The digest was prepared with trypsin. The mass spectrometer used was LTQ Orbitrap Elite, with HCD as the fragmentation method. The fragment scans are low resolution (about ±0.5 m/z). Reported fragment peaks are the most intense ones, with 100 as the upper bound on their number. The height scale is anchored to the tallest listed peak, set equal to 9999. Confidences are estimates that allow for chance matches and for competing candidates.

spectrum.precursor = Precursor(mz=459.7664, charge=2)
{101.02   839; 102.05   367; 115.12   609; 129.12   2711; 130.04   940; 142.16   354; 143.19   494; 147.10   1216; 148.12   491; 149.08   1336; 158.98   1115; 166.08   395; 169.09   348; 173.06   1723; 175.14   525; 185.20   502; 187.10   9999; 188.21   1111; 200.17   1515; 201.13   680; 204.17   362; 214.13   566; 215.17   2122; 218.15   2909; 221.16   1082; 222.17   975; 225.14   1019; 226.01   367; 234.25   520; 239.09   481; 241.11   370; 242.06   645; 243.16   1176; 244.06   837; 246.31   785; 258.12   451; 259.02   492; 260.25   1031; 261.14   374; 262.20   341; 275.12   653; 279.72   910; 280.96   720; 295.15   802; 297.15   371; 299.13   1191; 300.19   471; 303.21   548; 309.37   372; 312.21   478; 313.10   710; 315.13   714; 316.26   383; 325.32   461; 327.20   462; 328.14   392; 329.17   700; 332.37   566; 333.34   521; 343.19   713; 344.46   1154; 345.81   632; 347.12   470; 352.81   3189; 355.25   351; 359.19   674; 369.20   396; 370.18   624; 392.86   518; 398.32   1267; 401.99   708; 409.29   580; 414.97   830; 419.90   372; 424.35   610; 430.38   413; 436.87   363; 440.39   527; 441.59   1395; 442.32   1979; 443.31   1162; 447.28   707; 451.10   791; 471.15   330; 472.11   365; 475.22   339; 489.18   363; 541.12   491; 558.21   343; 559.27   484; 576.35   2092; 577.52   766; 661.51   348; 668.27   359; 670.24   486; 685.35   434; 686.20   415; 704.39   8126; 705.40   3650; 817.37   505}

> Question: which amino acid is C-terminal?
Lysine, symbol K.

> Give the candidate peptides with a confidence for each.
TIKENVSK [0.99]

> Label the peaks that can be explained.
y1 at 147.10, y2 at 234.25, y4 at 447.28, y5 at 576.35, y6 at 704.39, y6²⁺ at 352.81, b2 at 215.17, b6 at 685.35, y1-H2O at 129.12, b3-H2O at 325.32, a2 at 187.10, y5 13C at 577.52, y6 13C at 705.40

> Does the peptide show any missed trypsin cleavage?
1 left uncut: after K3.